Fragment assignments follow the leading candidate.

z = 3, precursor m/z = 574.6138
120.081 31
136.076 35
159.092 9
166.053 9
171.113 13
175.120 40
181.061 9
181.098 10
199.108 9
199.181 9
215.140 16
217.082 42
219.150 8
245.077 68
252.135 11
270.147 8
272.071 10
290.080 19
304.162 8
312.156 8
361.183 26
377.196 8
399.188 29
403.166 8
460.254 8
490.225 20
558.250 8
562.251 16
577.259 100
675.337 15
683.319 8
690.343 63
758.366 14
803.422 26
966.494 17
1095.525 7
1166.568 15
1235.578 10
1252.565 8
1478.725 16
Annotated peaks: immonium Y 136.076, internal-PT-CO 171.113, y(1) 175.120, y(3)++ 181.098, internal-PT 199.108, a(2) 217.082, b(2) 245.077, internal-PTA-H2O 252.135, internal-PTA 270.147, y(3) 361.183, internal-PTAE 399.188, y(4) 490.225, internal-PTAEY 562.251, y(5) 577.259, internal-PTAEYL 675.337, y(6) 690.343, y(7) 803.422, y(8) 966.494, y(9) 1095.525, y(10) 1166.568
Candidates:
* DEIPTAEYLISEADR (99%)
Modified residues: none | Molecular formula: C74H116N18O29 | Matched intensity: 72% | Bond coverage: 10 of 14 | Source protein: Biotin carboxylase (SMACR_09567, A0A8S8ZG96) | Organism: Sordaria macrospora | Measured neutral mass: 1720.820 Da

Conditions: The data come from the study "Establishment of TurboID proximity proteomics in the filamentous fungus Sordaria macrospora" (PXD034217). Taxonomy: Sordaria macrospora. Recorded for this sample: material: mycelium; medium: Sordaria Westergaard's medium with 50 nM biotin and 40 mg/L arginine; time: 4 days growth; treatment: biotin boost 10 µM, 30 min; extract: biotin affinity purification (Strep-Tactin). The peptides come from proteins digested with trypsin. Spectra from Q Exactive HF. Charge deconvolution was applied to those fragments whose charge was readable.